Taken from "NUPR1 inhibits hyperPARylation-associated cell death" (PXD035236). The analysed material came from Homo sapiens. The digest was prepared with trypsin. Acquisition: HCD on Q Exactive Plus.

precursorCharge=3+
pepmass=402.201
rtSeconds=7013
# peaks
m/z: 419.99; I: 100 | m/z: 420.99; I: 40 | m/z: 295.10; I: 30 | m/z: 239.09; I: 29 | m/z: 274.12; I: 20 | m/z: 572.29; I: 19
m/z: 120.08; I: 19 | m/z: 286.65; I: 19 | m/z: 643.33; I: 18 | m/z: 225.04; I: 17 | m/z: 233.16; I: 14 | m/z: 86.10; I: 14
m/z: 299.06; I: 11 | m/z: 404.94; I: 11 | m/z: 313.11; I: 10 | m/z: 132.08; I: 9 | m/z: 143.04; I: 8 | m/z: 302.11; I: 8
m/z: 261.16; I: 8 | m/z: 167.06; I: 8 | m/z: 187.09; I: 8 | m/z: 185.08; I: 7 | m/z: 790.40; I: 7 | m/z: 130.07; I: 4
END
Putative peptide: DWLFAPHYR 99%
Molecular formula: C59H77N15O13; Calculated monoisotopic mass: 1203.5825 Da; Matched intensity: 28%; Cleavages seen: 4 of 8; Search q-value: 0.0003; From protein: 26S proteasome non-ATPase regulatory subunit 6 (PSMD6, Q15008); Position in protein: 285-293; Species: Homo sapiens; Neutral mass: 1203.581 Da
Peaks accounted for:
572.29  y4
286.65  y4^2
643.33  y5
790.40  y6
302.11  b2
274.12  a2
86.10  imm(L/I)
120.08  imm(F)